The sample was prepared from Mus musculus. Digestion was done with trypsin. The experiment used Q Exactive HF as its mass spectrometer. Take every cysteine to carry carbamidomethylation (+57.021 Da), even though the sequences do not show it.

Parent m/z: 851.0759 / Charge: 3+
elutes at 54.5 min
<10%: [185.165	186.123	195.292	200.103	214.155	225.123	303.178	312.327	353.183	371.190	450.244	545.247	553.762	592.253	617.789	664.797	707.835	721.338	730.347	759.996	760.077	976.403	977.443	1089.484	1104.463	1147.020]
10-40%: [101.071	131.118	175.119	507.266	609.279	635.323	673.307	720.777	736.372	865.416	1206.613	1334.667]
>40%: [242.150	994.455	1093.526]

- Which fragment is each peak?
  - 101.071: immonium Q
- 175.119: y1+
- 200.103: int AQ
- 214.155: a2+
- 225.123: b2-NH3+
- 242.150: b2+
- 303.178: y2+
- 353.183: b3-H2O+
- 371.190: b3+
- 450.244: y3+
- 507.266: y4+
- 545.247: b9++
- 609.279: b10++
- 635.323: y5+
- 664.797: b11-NH3++
- 673.307: b11++
- 721.338: b12-NH3++
- 736.372: y6+
- 865.416: y7+
- 977.443: y8-NH3+
- 994.455: y8+
- 1089.484: b9+
- 1093.526: y9+
- 1147.020: y19-NH3++
- 1206.613: y10+
- 1334.667: y11+

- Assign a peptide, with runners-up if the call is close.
  LQEDKEQM(ox)AQQLVEETQGFQR (prob. 99%)

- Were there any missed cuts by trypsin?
  After K5; 1 in total.